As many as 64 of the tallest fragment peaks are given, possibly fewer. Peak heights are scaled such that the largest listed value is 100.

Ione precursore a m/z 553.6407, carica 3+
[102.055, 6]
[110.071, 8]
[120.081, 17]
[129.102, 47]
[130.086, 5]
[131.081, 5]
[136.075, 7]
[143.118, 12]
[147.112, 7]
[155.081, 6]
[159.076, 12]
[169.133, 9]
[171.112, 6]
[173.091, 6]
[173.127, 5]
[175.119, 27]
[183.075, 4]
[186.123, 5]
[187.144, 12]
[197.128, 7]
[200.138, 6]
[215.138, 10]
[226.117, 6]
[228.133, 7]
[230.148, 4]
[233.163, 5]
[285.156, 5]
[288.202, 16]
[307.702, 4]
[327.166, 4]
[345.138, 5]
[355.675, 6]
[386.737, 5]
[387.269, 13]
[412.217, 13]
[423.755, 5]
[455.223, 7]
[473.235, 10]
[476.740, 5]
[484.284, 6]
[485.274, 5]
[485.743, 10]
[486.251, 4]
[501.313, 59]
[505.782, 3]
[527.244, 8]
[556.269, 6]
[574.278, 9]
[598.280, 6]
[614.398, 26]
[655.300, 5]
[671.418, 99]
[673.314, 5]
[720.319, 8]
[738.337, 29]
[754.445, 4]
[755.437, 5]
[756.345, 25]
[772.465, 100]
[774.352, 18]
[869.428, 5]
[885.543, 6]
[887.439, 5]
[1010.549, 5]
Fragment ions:
* 102.055 = a1
* 131.081 = GT-CO internal
* 143.118 = GL-CO internal
* 159.076 = GT internal
* 171.112 = GL internal
* 173.091 = a2
* 175.119 = y1
* 183.075 = b2-H2O
* 187.144 = TI-CO internal
* 197.128 = TI-H2O internal
* 200.138 = LN-CO internal
* 215.138 = TI internal
* 228.133 = LN internal
* 230.148 = TK internal
* 285.156 = GLN internal
* 288.202 = y2
* 307.702 = y5²⁺
* 345.138 = DAGT internal
* 386.737 = y7²⁺
* 387.269 = y3
* 412.217 = b4-H2O
* 484.284 = y4-NH3
* 485.743 = b10-H2O²⁺
* 501.313 = y4
* 527.244 = b5-H2O
* 598.280 = b6-H2O
* 614.398 = y5
* 655.300 = b7-H2O
* 671.418 = y6
* 673.314 = b7
* 755.437 = y7-NH3
* 756.345 = b8-H2O
* 772.465 = y7
* 869.428 = b9-H2O
* 885.543 = y8
* 887.439 = b9
Top hit: Q[Deamidated]ATKDAGTITGLNVLR (confidence 99%)
PTMs: deamidation on Q1 | Molecular formula: C70H123N21O25 | Monoisotopic mass: 1657.8999 Da | Matched intensity: 69% | From protein: Heat shock-related 70 kDa protein 2 (HSPA2, P54652) | Precursor neutral mass: 1657.900 Da | Residues the ladder does not order: Q1-G7

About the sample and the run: Source species: Homo sapiens. Proteolysis: trypsin. Fragmentation was done with HCD.